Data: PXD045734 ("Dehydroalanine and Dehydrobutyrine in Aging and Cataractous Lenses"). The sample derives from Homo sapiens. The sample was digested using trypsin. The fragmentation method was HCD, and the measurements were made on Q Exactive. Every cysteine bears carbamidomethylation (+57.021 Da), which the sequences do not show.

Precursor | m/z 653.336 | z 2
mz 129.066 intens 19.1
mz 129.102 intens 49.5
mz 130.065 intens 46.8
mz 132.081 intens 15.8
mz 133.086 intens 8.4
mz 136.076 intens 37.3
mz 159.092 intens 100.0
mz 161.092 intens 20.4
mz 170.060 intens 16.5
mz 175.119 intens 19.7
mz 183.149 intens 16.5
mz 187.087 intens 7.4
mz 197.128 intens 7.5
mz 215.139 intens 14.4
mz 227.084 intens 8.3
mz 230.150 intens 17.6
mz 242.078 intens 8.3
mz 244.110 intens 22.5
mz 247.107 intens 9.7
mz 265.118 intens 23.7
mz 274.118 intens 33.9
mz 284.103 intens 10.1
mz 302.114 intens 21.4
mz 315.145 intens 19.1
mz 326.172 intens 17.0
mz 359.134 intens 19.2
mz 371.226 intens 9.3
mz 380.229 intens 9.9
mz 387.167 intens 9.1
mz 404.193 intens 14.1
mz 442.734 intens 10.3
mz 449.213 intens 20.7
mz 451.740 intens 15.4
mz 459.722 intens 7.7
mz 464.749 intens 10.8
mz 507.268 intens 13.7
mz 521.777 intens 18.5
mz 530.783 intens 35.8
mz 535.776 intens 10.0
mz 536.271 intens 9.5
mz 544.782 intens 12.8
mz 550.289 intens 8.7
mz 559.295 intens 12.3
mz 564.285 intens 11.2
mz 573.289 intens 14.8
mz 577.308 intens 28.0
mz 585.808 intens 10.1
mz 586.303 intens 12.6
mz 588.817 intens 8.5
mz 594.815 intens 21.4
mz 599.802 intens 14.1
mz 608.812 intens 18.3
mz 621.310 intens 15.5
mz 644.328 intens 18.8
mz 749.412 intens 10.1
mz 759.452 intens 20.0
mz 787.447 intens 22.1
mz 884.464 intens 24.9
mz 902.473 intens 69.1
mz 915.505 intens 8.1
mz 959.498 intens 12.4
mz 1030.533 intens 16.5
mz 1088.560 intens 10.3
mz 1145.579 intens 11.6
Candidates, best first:
#1 EYRKPIDWGAA (confidence 99%)
PTMs: none
Protein: Gamma-crystallin S (CRYGS, P22914)
Annotated peaks: {"imm(W)": 159.092, "b7+": 902.473, "imm(Y)": 136.076, "int(DW-CO)": 274.118, "b4+": 577.308, "b7-H2O+": 884.464, "a2+": 265.118, "int(WG)": 244.110, "b6+": 787.447, "int(DW)": 302.114, "b3+": 449.213, "y2+": 161.092, "a6+": 759.452, "int(DWG)": 359.134, "int(GA)": 129.066, "int(WGA)": 315.145, "precursor-H2O++": 644.328, "b10++": 608.812, "int(PID)": 326.172, "b7++": 451.740, "b9++": 573.289, "y4+": 404.193, "b10-H2O++": 599.802, "b8++": 544.782, "b4-H2O+": 559.295, "b9+": 1145.579, "b9-H2O++": 564.285, "b7-H2O++": 442.734, "b8+": 1088.560, "b8-H2O++": 535.776, "b8-NH3++": 536.271, "y10++": 588.817}